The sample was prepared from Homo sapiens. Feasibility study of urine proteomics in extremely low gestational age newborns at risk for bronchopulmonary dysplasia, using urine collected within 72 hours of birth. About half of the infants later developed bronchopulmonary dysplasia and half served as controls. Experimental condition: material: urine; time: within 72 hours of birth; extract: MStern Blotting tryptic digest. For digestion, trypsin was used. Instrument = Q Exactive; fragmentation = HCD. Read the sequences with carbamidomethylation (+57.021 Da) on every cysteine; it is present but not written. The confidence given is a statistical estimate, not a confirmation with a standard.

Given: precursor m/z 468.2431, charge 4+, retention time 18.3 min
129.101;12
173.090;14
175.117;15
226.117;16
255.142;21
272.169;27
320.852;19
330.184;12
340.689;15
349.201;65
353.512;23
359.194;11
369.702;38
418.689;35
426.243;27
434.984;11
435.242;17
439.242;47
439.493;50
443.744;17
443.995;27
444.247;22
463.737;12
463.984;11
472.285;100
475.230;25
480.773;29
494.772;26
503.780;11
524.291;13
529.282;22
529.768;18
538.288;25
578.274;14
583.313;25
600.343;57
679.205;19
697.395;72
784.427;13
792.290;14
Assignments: 175.117 (y1), 272.169 (y2), 472.285 (y4), 600.343 (y5), 697.395 (y6), 349.201 (y6++), 784.427 (y7), 418.689 (b6++), 475.230 (b7++), 255.142 (y2-NH3), 583.313 (y5-NH3), 340.689 (y6-NH3++), 369.702 (b6-H3PO4++), 426.243 (b7-H3PO4++), 494.772 (b8-H3PO4++), 538.288 (b9-H3PO4++), 578.274 (b9-H2O++), 443.744 (prec-H3PO4++++), 463.737 (prec-H2O++++), 463.984 (prec-NH3++++), 226.117 (int. PQ), 443.995 (prec-H3PO4++++ M+1), 444.247 (prec-H3PO4++++ M+2)
Matches:
1) RRQS[+79.9663]VELHSPQSLPR	95%
Molecular formula: C75H129N28O26P
Monoisotopic mass: 1868.9370 Da
Mass error: +3.3 ppm
Backbone bonds with an ion: 8 of 14